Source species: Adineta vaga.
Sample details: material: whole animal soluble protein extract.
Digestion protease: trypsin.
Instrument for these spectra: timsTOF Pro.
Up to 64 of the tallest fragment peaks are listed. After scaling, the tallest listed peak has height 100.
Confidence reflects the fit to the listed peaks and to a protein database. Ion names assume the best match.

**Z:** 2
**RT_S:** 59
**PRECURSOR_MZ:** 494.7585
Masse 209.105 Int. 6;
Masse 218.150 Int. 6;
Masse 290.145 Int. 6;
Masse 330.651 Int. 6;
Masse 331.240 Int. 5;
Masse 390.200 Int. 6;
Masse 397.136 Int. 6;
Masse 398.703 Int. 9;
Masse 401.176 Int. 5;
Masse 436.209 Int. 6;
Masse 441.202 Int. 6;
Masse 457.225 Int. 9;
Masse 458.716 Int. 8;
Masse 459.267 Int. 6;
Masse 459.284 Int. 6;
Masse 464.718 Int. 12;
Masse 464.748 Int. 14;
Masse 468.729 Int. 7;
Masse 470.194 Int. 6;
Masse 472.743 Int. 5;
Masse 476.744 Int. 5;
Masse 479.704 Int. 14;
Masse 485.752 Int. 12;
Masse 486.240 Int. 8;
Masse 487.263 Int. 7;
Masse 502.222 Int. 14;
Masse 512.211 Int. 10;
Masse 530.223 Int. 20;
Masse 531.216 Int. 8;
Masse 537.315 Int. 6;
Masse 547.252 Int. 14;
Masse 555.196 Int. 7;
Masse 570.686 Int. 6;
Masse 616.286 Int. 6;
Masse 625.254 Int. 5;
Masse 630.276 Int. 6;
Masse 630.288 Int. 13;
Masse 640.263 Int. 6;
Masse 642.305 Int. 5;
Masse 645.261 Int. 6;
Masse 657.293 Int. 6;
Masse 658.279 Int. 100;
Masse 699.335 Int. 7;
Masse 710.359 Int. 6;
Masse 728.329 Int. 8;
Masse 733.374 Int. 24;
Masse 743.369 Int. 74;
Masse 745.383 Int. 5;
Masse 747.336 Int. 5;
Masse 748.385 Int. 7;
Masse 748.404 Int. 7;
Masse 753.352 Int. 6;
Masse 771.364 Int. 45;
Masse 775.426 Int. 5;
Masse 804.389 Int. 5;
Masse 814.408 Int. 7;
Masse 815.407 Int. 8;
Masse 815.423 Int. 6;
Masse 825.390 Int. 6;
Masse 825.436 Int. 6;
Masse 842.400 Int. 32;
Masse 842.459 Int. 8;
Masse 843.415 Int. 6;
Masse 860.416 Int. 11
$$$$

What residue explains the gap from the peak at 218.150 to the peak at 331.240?
The gap equals 113.090 and corresponds to leucine or isoleucine (L/I), which has a residue mass of 113.084.

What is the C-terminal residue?
Lysine, K.

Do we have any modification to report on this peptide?
None.

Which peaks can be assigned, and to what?
y2 = 218.150 | y3 = 331.240 | b3 = 401.176 | b4 = 530.223 | b5 = 658.279 | b6 = 771.364 | b7 = 842.400 | b4-H2O = 512.211 | b5-H2O = 640.263 | b6-H2O = 753.352 | a5 = 630.288 | a6 = 743.369 | a7 = 814.408 | precursor-H2O 2+ = 485.752 | precursor-NH3 2+ = 486.240

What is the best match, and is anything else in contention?
- ERDEQIAK (0.95)

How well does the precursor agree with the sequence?
The m/z calculates to 494.7565, so the error is +4.0 ppm.

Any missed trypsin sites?
Missed cleavages: 1; C-terminal to R2.

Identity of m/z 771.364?
m/z 771.364 represents b6, namely the first 6 residues (ERDEQI), charge 1+.